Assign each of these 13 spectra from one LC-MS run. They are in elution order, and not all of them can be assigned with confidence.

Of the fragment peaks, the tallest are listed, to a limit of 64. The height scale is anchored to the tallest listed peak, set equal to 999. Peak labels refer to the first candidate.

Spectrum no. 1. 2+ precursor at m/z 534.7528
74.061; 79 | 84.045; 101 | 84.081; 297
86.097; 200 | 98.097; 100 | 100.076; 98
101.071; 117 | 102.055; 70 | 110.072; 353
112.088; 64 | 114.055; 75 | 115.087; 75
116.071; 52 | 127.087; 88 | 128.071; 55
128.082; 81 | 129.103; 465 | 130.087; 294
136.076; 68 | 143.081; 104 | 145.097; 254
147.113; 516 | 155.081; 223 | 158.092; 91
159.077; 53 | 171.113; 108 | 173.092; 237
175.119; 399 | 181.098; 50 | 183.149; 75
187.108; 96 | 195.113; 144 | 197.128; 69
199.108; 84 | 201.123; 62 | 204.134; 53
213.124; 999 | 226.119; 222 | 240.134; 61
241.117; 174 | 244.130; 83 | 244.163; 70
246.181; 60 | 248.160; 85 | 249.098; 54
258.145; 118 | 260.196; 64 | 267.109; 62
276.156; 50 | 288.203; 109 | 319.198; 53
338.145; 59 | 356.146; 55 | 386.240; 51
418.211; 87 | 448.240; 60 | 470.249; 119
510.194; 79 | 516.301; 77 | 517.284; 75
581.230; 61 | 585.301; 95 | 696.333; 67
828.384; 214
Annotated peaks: 213.124 -> a2; 147.113 -> y1; 129.103 -> y1-18; 110.072 -> immonium H; 84.081 -> immonium K-17; 130.087 -> y1-17; 828.384 -> y7; 241.117 -> b2; 101.071 -> immonium Q; 84.045 -> immonium E-18; 585.301 -> y5; 248.160 -> y2; 74.061 -> immonium T; 510.194 -> internal DQHE; 114.055 -> a1; 102.055 -> immonium E; 696.333 -> y6-17; 448.240 -> y4; 338.145 -> internal HEA; 356.146 -> b3; 319.198 -> y3
Putative IDs: {"[Delta:H(2)C(2)]-DVDQHEATK": "85%"}
Modifications: an acetaldehyde adduct on the N-terminus; Precursor error: +2.5 ppm; Matched intensity: 49%; Backbone bonds with an ion: 7 of 8; Protein's organism: Caenorhabditis elegans

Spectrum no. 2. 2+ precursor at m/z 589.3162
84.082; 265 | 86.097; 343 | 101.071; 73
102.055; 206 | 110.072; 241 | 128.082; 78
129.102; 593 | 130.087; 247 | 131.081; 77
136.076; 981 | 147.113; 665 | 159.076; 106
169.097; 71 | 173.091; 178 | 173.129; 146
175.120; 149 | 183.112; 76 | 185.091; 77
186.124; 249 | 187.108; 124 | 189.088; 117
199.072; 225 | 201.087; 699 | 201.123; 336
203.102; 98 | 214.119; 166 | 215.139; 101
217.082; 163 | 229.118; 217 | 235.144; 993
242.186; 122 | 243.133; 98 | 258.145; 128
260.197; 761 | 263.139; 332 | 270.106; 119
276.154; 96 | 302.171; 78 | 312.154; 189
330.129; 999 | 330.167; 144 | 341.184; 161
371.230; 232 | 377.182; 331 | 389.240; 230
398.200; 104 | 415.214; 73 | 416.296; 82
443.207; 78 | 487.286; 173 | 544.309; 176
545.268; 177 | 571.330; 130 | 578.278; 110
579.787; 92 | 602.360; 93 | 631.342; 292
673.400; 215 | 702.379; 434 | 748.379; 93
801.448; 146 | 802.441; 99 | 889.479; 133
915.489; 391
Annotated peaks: 235.144 -> a2; 136.076 -> immonium Y; 147.113 -> y1; 129.102 -> y1-18; 702.379 -> y7; 915.489 -> y9; 263.139 -> b2; 377.182 -> b3; 631.342 -> y6; 84.082 -> immonium K-17; 130.087 -> y1-17; 544.309 -> y5; 487.286 -> y4; 341.184 -> internal PGK[Carboxymethyl]; 801.448 -> y8; 258.145 -> internal VAS
Putative IDs: {"YVNVASGPGK[Carboxymethyl]K": "70%"}

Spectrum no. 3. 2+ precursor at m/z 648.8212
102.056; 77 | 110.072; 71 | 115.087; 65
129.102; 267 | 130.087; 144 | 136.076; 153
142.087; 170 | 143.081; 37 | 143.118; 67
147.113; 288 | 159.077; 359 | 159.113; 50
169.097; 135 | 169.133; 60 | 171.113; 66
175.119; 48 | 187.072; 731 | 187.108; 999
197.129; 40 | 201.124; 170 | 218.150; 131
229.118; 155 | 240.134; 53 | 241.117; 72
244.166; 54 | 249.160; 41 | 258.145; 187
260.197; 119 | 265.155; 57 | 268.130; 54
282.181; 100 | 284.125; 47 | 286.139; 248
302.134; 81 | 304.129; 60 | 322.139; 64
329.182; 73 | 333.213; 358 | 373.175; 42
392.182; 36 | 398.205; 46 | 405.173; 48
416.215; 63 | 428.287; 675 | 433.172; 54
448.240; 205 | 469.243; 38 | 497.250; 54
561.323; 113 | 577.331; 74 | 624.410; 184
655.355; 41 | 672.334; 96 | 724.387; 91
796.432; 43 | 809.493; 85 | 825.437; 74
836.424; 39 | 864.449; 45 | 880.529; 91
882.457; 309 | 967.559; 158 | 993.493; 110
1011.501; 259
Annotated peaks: 187.072 -> b2; 159.077 -> a2; 333.213 -> y2; 882.457 -> y7; 147.113 -> y1; 129.102 -> y1-18; 1011.501 -> y8; 286.139 -> b3; 448.240 -> y3; 258.145 -> a3; 201.124 -> internal VE-28; 229.118 -> internal VE; 136.076 -> immonium Y; 130.087 -> y1-17; 561.323 -> y4; 993.493 -> y8-18; 724.387 -> y5; 302.134 -> internal DK[Carboxymethyl]; 102.056 -> immonium E; 825.437 -> y6; 143.118 -> internal AV-28; 171.113 -> internal AV; 322.139 -> internal GTY; 304.129 -> internal GTY-18; 268.130 -> b3-18; 497.250 -> y8-18^2+; 864.449 -> y7-18; 392.182 -> internal YID
Putative IDs: {"DAVEGTYIDK[Carboxymethyl]K": "75%"}

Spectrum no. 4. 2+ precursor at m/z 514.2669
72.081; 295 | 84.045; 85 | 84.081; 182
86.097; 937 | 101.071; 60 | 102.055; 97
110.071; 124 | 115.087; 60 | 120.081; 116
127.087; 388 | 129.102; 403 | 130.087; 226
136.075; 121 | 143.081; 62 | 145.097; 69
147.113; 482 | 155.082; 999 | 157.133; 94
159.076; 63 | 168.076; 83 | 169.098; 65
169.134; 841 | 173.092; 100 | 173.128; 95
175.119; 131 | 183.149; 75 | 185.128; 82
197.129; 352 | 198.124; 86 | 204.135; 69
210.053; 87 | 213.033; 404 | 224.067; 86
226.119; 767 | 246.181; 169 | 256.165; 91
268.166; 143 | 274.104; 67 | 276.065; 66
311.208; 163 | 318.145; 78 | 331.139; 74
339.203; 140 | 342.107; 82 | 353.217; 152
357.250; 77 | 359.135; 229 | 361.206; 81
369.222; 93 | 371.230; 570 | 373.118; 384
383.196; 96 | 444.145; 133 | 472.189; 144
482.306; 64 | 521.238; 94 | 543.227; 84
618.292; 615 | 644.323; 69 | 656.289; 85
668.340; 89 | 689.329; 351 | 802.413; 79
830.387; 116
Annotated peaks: 155.082 -> b2; 86.097 -> immonium L/I; 226.119 -> b3; 618.292 -> y5; 147.113 -> y1; 129.102 -> y1-18; 127.087 -> a2; 373.118 -> internal PC[Carbamidomethyl]D; 689.329 -> y6; 72.081 -> immonium V; 130.087 -> y1-17; 84.081 -> immonium K-17; 246.181 -> y2; 311.208 -> a4; 353.217 -> internal AIAP; 472.189 -> internal PC[Carbamidomethyl]DV; 339.203 -> b4; 157.133 -> internal AI-28; 521.238 -> y4; 256.165 -> internal AIA; 198.124 -> a3; 185.128 -> internal AI; 361.206 -> y3; 802.413 -> y7; 276.065 -> internal C[Carbamidomethyl]D; 169.098 -> internal AP
Putative IDs: {"[Delta:H(2)C(2)]-AGAIAPC[Carbamidomethyl]DVK": "85%"}
Modifications: an acetaldehyde adduct on the N-terminus and carbamidomethylation on C7; Precursor error: +2.4 ppm; Matched intensity: 59%; Backbone bonds with an ion: 8 of 9; Protein's organism: Caenorhabditis elegans

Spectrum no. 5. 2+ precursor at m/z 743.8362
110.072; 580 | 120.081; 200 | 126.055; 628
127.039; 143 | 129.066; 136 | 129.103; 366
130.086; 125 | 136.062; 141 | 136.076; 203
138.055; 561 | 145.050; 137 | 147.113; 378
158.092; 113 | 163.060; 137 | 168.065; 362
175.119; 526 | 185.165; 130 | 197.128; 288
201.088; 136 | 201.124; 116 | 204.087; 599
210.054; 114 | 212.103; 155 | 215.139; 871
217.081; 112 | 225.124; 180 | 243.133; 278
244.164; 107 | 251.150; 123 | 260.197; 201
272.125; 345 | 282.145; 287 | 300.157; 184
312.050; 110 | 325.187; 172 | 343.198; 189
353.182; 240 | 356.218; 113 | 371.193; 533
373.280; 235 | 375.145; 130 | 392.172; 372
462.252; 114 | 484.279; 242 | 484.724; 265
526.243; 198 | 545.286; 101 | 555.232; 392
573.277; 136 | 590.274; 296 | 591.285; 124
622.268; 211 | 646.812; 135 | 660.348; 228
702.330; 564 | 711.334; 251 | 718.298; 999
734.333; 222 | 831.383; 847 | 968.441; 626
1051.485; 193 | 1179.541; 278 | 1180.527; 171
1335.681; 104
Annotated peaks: 718.298 -> y5; 215.139 -> a2; 831.383 -> y6; 968.441 -> y7; 110.072 -> immonium H; 371.193 -> b4; 175.119 -> y1; 555.232 -> y4; 392.172 -> y3; 590.274 -> y10-64^2+; 282.145 -> b3-18; 243.133 -> b2; 1179.541 -> y10-64; 484.724 -> y7^2+; 711.334 -> precursor-64^2+; 353.182 -> b4-18; 734.333 -> precursor-18^2+; 622.268 -> y10^2+; 136.076 -> immonium Y; 1051.485 -> y8-64; 343.198 -> a4; 300.157 -> b3; 225.124 -> b2-18; 129.066 -> internal GA; 375.145 -> y3-17; 591.285 -> b6-64; 251.150 -> internal HL; 158.092 -> y1-17
Putative IDs: {"EIGAM[Oxidation]HLYYGC[Carbamidomethyl]R at M+1": "99%"}
Modifications: oxidation on M5 and carbamidomethylation on C11; Matched intensity: 54%; Backbone bonds with an ion: 9 of 11; Protein's organism: Caenorhabditis elegans

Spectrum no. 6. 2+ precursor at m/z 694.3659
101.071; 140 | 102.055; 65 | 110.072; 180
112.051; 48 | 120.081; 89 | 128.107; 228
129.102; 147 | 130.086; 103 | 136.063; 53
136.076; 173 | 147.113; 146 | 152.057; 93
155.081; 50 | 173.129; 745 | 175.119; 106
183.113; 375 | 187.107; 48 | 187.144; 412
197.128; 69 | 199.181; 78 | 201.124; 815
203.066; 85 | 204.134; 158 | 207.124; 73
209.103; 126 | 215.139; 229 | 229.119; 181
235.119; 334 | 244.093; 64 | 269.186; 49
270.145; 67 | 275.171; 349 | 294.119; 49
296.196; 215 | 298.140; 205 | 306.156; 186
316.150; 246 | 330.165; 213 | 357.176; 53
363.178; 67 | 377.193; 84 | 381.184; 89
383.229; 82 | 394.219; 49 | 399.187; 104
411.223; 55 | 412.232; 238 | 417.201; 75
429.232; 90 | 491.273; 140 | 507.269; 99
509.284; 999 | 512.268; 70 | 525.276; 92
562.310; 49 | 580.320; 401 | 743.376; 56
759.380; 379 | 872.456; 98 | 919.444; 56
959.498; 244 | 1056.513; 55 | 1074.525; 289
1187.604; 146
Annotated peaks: none
Putative IDs: not identified

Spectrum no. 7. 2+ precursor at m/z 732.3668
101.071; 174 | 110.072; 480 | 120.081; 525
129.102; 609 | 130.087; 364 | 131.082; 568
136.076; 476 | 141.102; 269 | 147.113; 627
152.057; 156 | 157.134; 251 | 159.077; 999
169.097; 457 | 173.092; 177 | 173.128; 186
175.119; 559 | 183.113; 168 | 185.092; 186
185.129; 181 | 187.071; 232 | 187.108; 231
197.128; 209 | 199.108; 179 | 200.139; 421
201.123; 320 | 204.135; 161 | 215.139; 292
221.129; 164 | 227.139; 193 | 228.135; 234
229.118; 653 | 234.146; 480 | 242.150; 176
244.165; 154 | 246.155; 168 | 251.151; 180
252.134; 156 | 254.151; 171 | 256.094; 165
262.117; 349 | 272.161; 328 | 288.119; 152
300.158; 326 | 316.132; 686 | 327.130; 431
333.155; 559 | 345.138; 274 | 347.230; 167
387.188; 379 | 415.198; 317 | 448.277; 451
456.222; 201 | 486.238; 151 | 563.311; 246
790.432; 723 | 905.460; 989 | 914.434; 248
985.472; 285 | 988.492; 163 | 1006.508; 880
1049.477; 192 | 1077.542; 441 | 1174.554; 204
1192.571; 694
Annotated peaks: 159.077 -> b2; 905.460 -> y9; 1006.508 -> y10; 790.432 -> y8; 1192.571 -> y12; 229.118 -> internal ID; 147.113 -> y1; 129.102 -> y1-18; 131.082 -> a2; 234.146 -> y2; 448.277 -> y4; 1077.542 -> y11; 387.188 -> b4; 130.087 -> y1-17; 272.161 -> b3; 300.158 -> internal AID; 201.123 -> internal LS; 215.139 -> internal TL; 157.134 -> internal AI-28; 228.135 -> internal GGL; 187.071 -> internal DA; 197.128 -> internal TL-18; 1174.554 -> y12-18; 173.128 -> internal LS-28; 185.129 -> internal AI; 173.092 -> internal AT; 254.151 -> b3-18; 183.113 -> internal LS-18; 347.230 -> y3; 988.492 -> y10-18; 244.165 -> a3; 288.119 -> internal DAT
Putative IDs: {"SAIDATN[Deamidated]GGLDTLSK": "99%"}
Modifications: deamidation on N7; Precursor error: +2.7 ppm; Matched intensity: 58%; Backbone bonds with an ion: 10 of 14

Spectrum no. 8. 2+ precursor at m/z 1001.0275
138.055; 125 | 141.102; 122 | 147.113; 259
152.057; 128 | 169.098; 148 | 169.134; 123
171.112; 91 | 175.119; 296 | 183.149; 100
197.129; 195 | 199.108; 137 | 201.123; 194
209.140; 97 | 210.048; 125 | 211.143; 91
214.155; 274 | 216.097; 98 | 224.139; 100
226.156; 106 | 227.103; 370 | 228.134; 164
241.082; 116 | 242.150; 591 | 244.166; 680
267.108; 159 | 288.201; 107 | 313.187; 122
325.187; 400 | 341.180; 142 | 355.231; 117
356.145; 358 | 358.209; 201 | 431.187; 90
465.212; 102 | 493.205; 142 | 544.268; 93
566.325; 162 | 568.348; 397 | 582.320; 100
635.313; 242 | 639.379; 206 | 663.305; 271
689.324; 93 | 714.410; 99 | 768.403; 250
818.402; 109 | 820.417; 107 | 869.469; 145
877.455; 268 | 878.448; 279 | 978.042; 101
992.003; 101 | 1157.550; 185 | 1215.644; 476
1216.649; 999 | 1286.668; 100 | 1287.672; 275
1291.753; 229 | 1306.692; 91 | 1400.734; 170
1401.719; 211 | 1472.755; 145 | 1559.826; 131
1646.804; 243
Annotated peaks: 242.150 -> b2; 1215.644 -> y12; 175.119 -> y1; 214.155 -> a2; 877.455 -> y8; 768.403 -> b8-18; 1646.804 -> y17; 1401.719 -> y14; 1472.755 -> y15; 355.231 -> b3; 820.417 -> y7; 992.003 -> precursor-18^2+; 224.139 -> b2-18; 1286.668 -> y13; 582.320 -> b6-18
Putative IDs: {"QIISSAN[Deamidated]APGAIGPYSQAVR": "60%", "QIISSANAPGAIGPYSQ[Deamidated]AVR": "20%"}
The peaks do not settle the modification site.

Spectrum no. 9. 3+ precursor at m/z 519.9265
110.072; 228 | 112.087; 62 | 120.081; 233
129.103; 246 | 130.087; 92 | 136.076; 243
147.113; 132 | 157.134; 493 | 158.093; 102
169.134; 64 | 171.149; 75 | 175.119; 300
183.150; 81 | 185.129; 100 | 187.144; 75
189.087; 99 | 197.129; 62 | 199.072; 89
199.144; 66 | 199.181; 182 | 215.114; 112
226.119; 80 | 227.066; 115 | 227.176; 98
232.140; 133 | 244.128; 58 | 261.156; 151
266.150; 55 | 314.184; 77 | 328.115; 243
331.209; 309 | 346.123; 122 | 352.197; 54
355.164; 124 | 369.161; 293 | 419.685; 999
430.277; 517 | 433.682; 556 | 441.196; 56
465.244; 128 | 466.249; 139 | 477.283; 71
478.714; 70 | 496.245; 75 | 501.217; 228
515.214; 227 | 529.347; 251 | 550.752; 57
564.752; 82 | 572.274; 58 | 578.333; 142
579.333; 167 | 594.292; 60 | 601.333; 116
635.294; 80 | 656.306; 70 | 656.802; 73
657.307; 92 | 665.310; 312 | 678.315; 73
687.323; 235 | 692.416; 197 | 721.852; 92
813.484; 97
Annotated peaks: 430.277 -> y4; 157.134 -> a2; 331.209 -> y3; 175.119 -> y1; 529.347 -> y5; 136.076 -> immonium Y; 687.323 -> y12^2+; 692.416 -> y6; 232.140 -> y2; 215.114 -> y2-17; 158.093 -> y1-17; 185.129 -> b2; 314.184 -> y3-17; 496.245 -> y13^3+; 678.315 -> y12-18^2+; 112.087 -> immonium R-17
Putative IDs: {"ALGETLNEYVVVGR with a calcium ion in place of two protons (+37.947 Da); the site is not settled": "90%"}
Protein's organism: Caenorhabditis elegans

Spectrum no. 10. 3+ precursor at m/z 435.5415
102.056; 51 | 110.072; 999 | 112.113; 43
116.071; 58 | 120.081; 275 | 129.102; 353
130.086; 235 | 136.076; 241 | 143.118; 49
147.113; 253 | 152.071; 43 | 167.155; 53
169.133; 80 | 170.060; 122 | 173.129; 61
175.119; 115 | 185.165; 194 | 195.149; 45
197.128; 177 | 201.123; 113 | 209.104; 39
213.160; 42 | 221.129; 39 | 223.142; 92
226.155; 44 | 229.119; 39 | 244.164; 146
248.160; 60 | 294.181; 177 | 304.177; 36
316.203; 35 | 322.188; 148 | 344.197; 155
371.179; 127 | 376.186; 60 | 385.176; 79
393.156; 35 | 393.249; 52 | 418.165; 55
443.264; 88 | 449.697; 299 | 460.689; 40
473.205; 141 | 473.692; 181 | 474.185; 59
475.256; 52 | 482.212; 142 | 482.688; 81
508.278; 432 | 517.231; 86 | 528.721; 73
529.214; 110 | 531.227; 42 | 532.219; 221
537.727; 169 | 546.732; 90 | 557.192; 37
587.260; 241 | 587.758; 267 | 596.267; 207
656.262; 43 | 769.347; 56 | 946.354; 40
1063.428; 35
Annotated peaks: 129.102 -> y1-18; 120.081 -> immonium F; 587.758 -> y9-17^2+; 147.113 -> y1; 136.076 -> immonium Y; 587.260 -> y9-18^2+; 130.086 -> y1-17; 596.267 -> y9^2+; 185.165 -> a2; 537.727 -> y8-18^2+; 244.164 -> y2; 482.212 -> y7^2+; 473.205 -> y7-18^2+; 546.732 -> y8^2+; 769.347 -> b6; 102.056 -> immonium E; 195.149 -> b2-18; 226.155 -> y2-18; 213.160 -> b2; 557.192 -> internal ELFE[Cation:Ca]
Putative IDs: {"LVELFEEYPK + a calcium ion in place of two protons (+37.947 Da) (site open)": "90%"}
Protein's organism: Caenorhabditis elegans

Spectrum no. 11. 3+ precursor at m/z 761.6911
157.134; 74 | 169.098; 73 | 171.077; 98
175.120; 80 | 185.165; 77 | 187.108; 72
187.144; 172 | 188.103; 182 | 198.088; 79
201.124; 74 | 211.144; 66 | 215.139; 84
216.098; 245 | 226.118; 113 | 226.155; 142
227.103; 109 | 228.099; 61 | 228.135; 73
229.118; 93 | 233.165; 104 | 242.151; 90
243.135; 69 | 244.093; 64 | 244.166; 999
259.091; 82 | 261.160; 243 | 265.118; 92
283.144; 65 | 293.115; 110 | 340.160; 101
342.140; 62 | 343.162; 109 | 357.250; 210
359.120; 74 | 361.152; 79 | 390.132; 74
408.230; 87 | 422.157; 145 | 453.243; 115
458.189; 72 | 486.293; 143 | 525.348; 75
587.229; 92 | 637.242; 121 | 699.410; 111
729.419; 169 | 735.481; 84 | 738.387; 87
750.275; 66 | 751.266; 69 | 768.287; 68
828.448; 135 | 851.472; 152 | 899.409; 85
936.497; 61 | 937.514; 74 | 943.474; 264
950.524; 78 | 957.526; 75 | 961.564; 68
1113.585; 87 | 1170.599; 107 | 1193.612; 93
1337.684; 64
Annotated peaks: 244.166 -> y2; 943.474 -> y8; 216.098 -> b2; 357.250 -> y3; 188.103 -> a2; 422.157 -> internal YEE; 486.293 -> y4; 226.155 -> y2-18; 828.448 -> y7; 637.242 -> b5; 699.410 -> y6; 343.162 -> internal ENV; 1170.599 -> y11; 1113.585 -> y10; 198.088 -> b2-18; 361.152 -> b3-18; 390.132 -> internal EEM; 359.120 -> internal DEN; 228.135 -> internal GGL; 458.189 -> internal DENV; 751.266 -> b6-17; 768.287 -> b6; 750.275 -> b6-18
Putative IDs: {"NTYEEMVSGTGGLDENVELPK at M+1": "99%"}
Modifications: none; Matched intensity: 49%; Backbone bonds with an ion: 11 of 20; Protein's organism: Caenorhabditis elegans

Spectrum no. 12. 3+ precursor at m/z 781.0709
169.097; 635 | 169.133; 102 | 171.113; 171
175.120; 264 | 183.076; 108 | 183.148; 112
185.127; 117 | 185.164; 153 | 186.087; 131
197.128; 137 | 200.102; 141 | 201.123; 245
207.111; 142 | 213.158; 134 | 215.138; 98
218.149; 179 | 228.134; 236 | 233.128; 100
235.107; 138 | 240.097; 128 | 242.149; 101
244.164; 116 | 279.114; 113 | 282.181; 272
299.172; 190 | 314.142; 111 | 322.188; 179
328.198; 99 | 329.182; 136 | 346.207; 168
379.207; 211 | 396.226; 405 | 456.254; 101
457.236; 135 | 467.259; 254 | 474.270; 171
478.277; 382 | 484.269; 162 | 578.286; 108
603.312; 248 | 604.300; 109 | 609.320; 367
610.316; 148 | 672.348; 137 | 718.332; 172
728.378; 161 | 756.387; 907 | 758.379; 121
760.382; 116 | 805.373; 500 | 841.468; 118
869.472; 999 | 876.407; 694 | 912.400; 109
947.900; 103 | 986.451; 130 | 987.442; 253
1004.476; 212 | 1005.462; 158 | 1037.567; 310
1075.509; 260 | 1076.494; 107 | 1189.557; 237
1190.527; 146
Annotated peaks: 869.472 -> b8; 756.387 -> b7; 876.407 -> y8; 169.097 -> internal PA; 805.373 -> y7; 396.226 -> internal PALN; 478.277 -> b5; 609.320 -> b6; 1037.567 -> b10; 282.181 -> internal IPA; 1075.509 -> y10; 467.259 -> internal PALNA; 987.442 -> y9-17; 603.312 -> y5; 201.123 -> y2-17; 1189.557 -> y11; 228.134 -> internal LN; 1004.476 -> y9; 379.207 -> b4; 299.172 -> internal ALN; 322.188 -> b3; 218.149 -> y2; 718.332 -> y6; 474.270 -> y4; 346.207 -> y3; 200.102 -> internal AQ; 329.182 -> y3-17; 457.236 -> y4-17; 186.087 -> internal NA; 986.451 -> y9-18; 185.127 -> b2; 456.254 -> y4-18; 328.198 -> y3-18
Putative IDs: {"ALHGVMFIPALNAQASDEQQAK at M+2": "98%"}
Modifications: none; Matched intensity: 71%; Backbone bonds with an ion: 18 of 21; Protein's organism: Caenorhabditis elegans

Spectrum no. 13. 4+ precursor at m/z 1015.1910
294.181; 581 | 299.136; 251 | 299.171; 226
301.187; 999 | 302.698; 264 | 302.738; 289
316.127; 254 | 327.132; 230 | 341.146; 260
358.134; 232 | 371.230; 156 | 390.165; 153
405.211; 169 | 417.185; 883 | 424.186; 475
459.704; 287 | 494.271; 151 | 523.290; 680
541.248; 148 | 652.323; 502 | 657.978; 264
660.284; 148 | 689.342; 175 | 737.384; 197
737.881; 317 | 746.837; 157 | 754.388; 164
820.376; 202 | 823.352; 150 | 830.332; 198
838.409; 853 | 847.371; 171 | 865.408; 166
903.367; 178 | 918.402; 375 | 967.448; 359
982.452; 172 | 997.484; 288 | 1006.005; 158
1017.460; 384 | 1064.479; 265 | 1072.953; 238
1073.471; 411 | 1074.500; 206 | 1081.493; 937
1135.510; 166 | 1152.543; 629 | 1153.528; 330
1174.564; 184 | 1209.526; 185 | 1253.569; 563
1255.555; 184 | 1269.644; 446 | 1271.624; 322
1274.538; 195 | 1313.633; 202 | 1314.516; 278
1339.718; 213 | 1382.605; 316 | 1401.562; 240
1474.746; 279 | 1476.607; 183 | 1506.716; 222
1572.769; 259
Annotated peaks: 1081.493 -> y8; 838.409 -> y6; 523.290 -> y4; 1152.543 -> y9; 294.181 -> y2; 1253.569 -> y10; 652.323 -> y5; 1017.460 -> b10; 918.402 -> b9; 967.448 -> y7; 1382.605 -> y11; 1064.479 -> y8-17; 316.127 -> internal EW; 1072.953 -> b20^2+; 358.134 -> internal DQN; 820.376 -> y13^2+; 830.332 -> b8-17; 1209.526 -> b23^2+; 847.371 -> b8; 405.211 -> y3-17; 1135.510 -> y9-17; 746.837 -> y12-18^2+; 541.248 -> y8^2+
Putative IDs: {"ALGTM[Oxidation]DQNAVSSEWDDHTGISADEQETANEWETQFK at M+1": "90%"}
Modifications: oxidation on M5; Matched intensity: 43%; Backbone bonds with an ion: 14 of 35; Protein's organism: Caenorhabditis elegans

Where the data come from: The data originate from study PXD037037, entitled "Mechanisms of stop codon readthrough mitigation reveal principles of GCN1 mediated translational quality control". Species listed for the study: Caenorhabditis elegans and Homo sapiens. For digestion, trypsin was used. MS/MS on Q Exactive HF, fragmentation by HCD.